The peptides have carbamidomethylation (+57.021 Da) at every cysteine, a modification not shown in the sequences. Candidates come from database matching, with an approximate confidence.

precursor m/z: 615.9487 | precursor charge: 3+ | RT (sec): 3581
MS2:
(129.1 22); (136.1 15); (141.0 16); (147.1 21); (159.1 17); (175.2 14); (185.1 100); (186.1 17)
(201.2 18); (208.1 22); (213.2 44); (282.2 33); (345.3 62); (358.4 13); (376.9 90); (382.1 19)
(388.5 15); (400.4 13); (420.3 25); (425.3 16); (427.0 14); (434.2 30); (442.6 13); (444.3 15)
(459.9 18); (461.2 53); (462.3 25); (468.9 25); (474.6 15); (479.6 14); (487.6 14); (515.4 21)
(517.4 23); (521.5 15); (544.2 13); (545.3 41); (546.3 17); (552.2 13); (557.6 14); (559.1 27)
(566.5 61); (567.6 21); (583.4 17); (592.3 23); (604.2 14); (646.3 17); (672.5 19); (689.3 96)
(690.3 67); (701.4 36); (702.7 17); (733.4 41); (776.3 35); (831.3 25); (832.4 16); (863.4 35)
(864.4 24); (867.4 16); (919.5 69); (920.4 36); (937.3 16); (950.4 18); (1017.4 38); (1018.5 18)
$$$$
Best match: RLSTSSS[+79.9663]PSSSPMSAQR (45%); alternatively RLSTSS[+79.9663]SPSSSPMSAQR (35%); alternatively RLS[+79.9663]TSSSPSSSPMSAQR (5%)
Positional isomers that this scan does not fully resolve.
Protein match: Protein phosphatase type 2A regulatory subunit RTS3 (RTS3, P53289)
Residues: 45-61
Observed mass: 1844.824 Da
Peak identities for the first candidate:
* 129.1 = a1
* 175.2 = y1
* 345.3 = y6²⁺
* 461.2 = y4
* 545.3 = b5
* 546.3 = b5 13C
* 583.4 = parent-H3PO4³⁺
* 592.3 = y5
* 689.3 = y6
* 701.4 = b7-H3PO4
* 776.3 = y7
* 863.4 = y8
* 864.4 = y8 13C
* 950.4 = y9

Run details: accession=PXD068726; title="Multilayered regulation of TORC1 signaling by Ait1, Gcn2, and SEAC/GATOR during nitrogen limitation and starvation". The sample originates from Saccharomyces cerevisiae. The proteins underwent trypsin digestion. These spectra were measured on Orbitrap Fusion Lumos. Fragment tolerance: 0.5 m/z.